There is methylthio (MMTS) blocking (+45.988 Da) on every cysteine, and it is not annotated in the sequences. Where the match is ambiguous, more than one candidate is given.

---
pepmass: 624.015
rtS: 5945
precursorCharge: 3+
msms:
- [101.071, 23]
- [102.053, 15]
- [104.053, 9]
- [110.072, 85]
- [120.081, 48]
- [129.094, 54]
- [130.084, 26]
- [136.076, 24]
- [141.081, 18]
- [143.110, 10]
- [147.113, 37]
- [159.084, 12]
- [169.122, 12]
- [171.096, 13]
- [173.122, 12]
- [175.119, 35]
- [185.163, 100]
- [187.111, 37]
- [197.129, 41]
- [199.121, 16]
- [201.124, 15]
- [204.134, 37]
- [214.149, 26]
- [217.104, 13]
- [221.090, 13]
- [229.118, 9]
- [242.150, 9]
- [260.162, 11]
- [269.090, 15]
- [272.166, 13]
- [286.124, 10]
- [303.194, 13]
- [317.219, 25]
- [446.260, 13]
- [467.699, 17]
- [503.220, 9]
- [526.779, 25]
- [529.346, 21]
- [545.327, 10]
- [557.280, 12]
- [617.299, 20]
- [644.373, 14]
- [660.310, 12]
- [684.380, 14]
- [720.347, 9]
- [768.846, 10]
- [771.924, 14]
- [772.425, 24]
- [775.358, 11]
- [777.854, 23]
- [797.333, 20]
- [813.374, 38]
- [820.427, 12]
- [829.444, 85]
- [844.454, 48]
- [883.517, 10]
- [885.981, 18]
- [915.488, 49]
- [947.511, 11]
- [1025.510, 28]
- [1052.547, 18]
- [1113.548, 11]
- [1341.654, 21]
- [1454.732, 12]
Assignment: VIDTSLSRDPLQVELGK
ID confidence: 99%
Modified residues: none; Elemental formula: C81H140N22O28; Theoretical neutral mass: 1869.0207 Da; Explained intensity: 33%; Bonds covered: 9 of 16; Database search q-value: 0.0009; Measured neutral mass: 1869.023 Da; Stretches of unproven order: T4-D9, P10-Q12
Fragment assignments: 101.071 (imm(Q)), 102.053 (imm(E)), 130.084 (y1-17), 147.113 (y1), 185.163 (a2), 187.111 (y2-17), 204.134 (y2), 317.219 (y3), 446.260 (y4), 545.327 (y5), 771.924 (y14^2), 772.425 (y14^2+i), 820.427 (y15-18^2), 829.444 (y15^2), 883.517 (y8), 885.981 (y16^2)

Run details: Source organism: Gallus gallus. Experimental condition: strain: specific-pathogen-free White Leghorn; material: spleen; time: 4 days post-infection. The protease here was trypsin. For these measurements the instrument was Q Exactive.